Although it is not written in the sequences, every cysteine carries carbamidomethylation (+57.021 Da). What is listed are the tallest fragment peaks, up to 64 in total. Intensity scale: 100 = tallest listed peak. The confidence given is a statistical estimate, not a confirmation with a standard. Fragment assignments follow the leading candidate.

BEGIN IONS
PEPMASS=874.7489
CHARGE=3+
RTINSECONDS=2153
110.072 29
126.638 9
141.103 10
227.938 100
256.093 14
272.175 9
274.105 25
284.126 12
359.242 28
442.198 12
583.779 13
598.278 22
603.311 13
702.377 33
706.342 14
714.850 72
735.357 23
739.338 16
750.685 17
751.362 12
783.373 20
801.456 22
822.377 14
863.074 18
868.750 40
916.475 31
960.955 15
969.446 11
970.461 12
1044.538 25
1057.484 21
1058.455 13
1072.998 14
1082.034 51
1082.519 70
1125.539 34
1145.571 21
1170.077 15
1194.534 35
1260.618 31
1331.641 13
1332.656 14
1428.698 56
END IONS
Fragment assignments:
immonium H	110.072
b3-H2O	256.093
b3	274.105
internal PAD	284.126
y3	359.242
b5-H2O	442.198
y5	603.311
y6	702.377
y13-NH3^2+	706.342
y13^2+	714.850
b15^2+	739.338
y14^2+	783.373
y7	801.456
prec-H2O^3+	868.750
y8	916.475
y18^2+	969.446
y9	1044.538
b11	1057.484
y20-H2O^2+	1072.998
y20^2+	1082.034
y21^2+	1125.539
y10	1145.571
b12	1194.534
y11	1260.618
y12	1331.641
y12 M+1	1332.656
y13	1428.698
Rank 1: EGSVSPKEDGAHPADTQDVVEDALR
Confidence in the match: almost certain
Monoisotopic mass: 2621.2205 Da; Intensity explained: 66%; Cleavages seen: 15 of 24; Protein match: Thioredoxin-related transmembrane protein 4 (Tmx4, Q8C0L0); Position in protein: 300-324

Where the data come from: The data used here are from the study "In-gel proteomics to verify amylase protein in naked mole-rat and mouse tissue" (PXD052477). Species listed for the study: Mus musculus and Heterocephalus glaber. The study asks how naked mole-rat hearts handle glycogen under anoxia and whether amylase protein is present in naked mole-rat and mouse organs. Heart, liver and brain homogenates from both species were separated by SDS-PAGE, and bands in the expected amylase size ranges were excised and analysed by proteomics to verify amylase. Sample conditions: extract: in-gel tryptic digest. Digestion enzyme: trypsin. Mass spectrometer Orbitrap Exploris 480, fragmentation HCD.